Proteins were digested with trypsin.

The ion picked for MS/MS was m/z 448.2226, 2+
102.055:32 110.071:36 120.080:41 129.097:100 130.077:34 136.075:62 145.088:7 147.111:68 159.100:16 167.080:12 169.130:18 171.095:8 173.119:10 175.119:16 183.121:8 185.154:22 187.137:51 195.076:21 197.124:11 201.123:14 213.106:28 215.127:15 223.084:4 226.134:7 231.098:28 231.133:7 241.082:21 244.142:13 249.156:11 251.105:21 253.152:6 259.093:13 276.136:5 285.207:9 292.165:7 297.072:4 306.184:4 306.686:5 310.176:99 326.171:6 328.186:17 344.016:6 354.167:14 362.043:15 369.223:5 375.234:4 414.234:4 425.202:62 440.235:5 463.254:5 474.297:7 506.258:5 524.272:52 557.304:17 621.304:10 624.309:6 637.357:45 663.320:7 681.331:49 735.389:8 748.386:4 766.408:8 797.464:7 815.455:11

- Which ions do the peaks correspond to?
  y1 (147.111), y2 (310.176), y3 (425.202), y4 (524.272), y5 (637.357), b2 (259.093), y2-H2O (292.165), y4-H2O (506.258), y6-H2O (748.386), b2-H2O (241.082), b3-H2O (354.167), a1 (102.055), a2 (231.098), internal LVD (328.186), imm. Y (136.075)

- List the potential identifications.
  1) EELVDYK (99%)

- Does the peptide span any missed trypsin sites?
  There are none.